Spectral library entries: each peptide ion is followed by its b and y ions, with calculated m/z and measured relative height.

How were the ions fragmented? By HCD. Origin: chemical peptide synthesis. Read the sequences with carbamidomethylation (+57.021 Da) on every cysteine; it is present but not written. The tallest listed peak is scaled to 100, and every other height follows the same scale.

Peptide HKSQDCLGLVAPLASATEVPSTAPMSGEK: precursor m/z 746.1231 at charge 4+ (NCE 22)
324.655, 1.6 "y6++";
435.200, 1.6 "b7++";
497.598, 4.8 "b14+++";
502.740, 54.8 "y10++";
520.253, 6.5 "b9++";
526.608, 3.2 "b15+++";
552.274, 8.1 "y11++";
569.787, 8.1 "b10++";
583.970, 6.5 "b17+++";
605.306, 17.7 "b11++";
626.984, 1.6 "b18+++";
648.302, 12.9 "y6";
660.007, 3.2 "b19+++";
710.374, 8.1 "b13++";
719.339, 4.8 "y7";
745.893, 32.3 "b14++";
789.409, 8.1 "b15++";
820.387, 4.8 "y8";
824.927, 11.3 "b16++";
875.451, 6.5 "b17++";
886.940, 3.2 "y18++";
907.419, 4.8 "y9";
939.973, 53.2 "b18++";
989.507, 29.0 "b19++";
1004.472, 100.0 "y10";
1103.540, 6.5 "y11";
1138.567, 3.2 "b10";
1209.604, 3.2 "b11";
1232.583, 3.2 "y12";
1333.630, 1.6 "y13"

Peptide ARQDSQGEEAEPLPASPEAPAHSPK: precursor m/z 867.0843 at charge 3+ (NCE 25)
331.198, 2.0 "y3";
467.243, 10.0 "y9++";
471.231, 2.0 "b4";
501.218, 8.0 "b9++";
510.759, 10.0 "y10++";
536.736, 9.0 "b10++";
594.804, 100.0 "y12++";
601.258, 22.0 "b11++";
636.346, 5.0 "y6";
649.784, 28.0 "b12++";
686.322, 4.0 "b6";
699.872, 41.0 "y14++";
706.326, 19.0 "b13++";
707.383, 3.0 "y7";
754.852, 4.0 "b14++";
764.394, 3.0 "y15++";
790.371, 6.0 "b15++";
833.887, 9.0 "b16++";
872.386, 5.0 "b8";
933.479, 31.0 "y9";
982.453, 1.0 "b19++";
1001.428, 6.0 "b9";
1020.511, 13.0 "y10";
1072.465, 6.0 "b10";
1091.548, 5.0 "y11";
1135.028, 3.0 "b22++";
1178.544, 3.0 "b23++";
1188.601, 61.0 "y12";
1201.508, 46.0 "b11";
1301.685, 3.0 "y13";
1398.738, 12.0 "y14";
1411.645, 37.0 "b13";
1579.735, 1.0 "b15";
1666.767, 3.0 "b16"

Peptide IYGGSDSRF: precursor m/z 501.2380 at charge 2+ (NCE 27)
277.155, 14.0 "b2";
334.176, 2.0 "b3";
409.219, 8.0 "y3";
444.696, 8.0 "y8++";
524.246, 2.0 "y4";
611.278, 2.0 "y5";
668.300, 7.0 "y6";
725.321, 100.0 "y7";
888.385, 30.0 "y8"

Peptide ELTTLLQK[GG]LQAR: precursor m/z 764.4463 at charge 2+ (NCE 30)
175.119, 9.0 "y1";
243.134, 16.0 "b2";
246.156, 18.0 "y2";
344.182, 8.0 "b3";
374.215, 25.0 "y3";
445.229, 9.0 "b4";
485.793, 10.0 "y7++";
487.299, 29.0 "y4";
542.335, 8.0 "y8++";
558.313, 12.0 "b5";
592.859, 9.0 "y9++";
643.383, 24.0 "y10++";
671.397, 5.0 "b6";
699.925, 3.0 "y11++";
729.437, 44.0 "y5";
799.456, 4.0 "b7";
857.495, 84.0 "y6";
970.579, 100.0 "y7";
1041.594, 4.0 "b8";
1083.663, 33.0 "y8";
1154.678, 2.0 "b9";
1184.711, 22.0 "y9";
1285.759, 15.0 "y10"

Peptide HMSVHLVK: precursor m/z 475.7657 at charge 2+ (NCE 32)
147.113, 42.0 "y1";
246.181, 32.0 "y2";
269.107, 35.0 "b2";
296.637, 100.0 "b5++";
353.179, 75.0 "b6++";
356.139, 4.0 "b3";
359.265, 10.0 "y3";
402.713, 12.0 "b7++";
455.207, 22.0 "b4";
496.324, 9.0 "y4";
592.266, 50.0 "b5";
595.393, 2.0 "y5";
682.425, 34.0 "y6";
705.350, 21.0 "b6";
804.419, 10.0 "b7";
813.465, 34.0 "y7"

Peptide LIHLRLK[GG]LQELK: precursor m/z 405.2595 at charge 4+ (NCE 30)
147.113, 92.0 "y1";
227.175, 28.0 "b2";
260.197, 95.0 "y2";
317.213, 7.0 "b5++";
364.234, 26.0 "b3";
389.239, 22.0 "y3";
436.764, 4.0 "y6++";
464.621, 100.0 "y10+++";
493.306, 13.0 "y7++";
494.824, 12.0 "b7++";
502.316, 48.0 "y11+++";
517.298, 19.0 "y4";
627.898, 50.0 "y9++";
630.382, 12.0 "y5";
633.419, 5.0 "b5";
696.428, 23.0 "y10++";
872.520, 4.0 "y6";
988.641, 4.0 "b7"

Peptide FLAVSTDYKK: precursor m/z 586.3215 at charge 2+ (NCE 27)
147.113, 4.0 "y1";
261.160, 62.0 "b2";
275.208, 3.0 "y2";
332.197, 39.0 "b3";
420.727, 2.0 "y7++";
431.265, 5.0 "b4";
438.271, 7.0 "y3";
456.245, 22.0 "y8++";
512.787, 14.0 "y9++";
518.297, 1.0 "b5";
553.298, 3.0 "y4";
654.346, 7.0 "y5";
734.372, 1.0 "b7";
741.378, 47.0 "y6";
840.446, 32.0 "y7";
911.483, 100.0 "y8";
1024.567, 5.0 "y9"

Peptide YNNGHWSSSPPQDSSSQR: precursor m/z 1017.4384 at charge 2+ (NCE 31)
175.119, 4.0 "y1";
564.274, 26.0 "y5";
586.237, 30.0 "b5";
679.301, 4.0 "y6";
772.316, 31.0 "b6";
793.353, 14.0 "y14++";
859.348, 9.0 "b7";
878.885, 10.0 "y16++";
904.412, 5.0 "y8";
935.907, 5.0 "y17++";
946.380, 4.0 "b8";
1001.465, 100.0 "y9";
1033.412, 25.0 "b9";
1088.497, 21.0 "y10";
1175.529, 24.0 "y11";
1262.561, 45.0 "y12";
1448.640, 25.0 "y13"

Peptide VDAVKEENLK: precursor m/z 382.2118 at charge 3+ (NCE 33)
147.113, 100.0 "y1";
215.103, 14.0 "b2";
260.197, 30.0 "y2";
286.140, 11.0 "b3";
374.240, 21.0 "y3";
380.714, 27.0 "y6++";
430.248, 11.0 "y7++";
465.766, 10.0 "y8++";
503.282, 21.0 "y4";
523.280, 21.0 "y9++";
632.325, 84.0 "y5";
760.420, 94.0 "y6";
859.488, 11.0 "y7"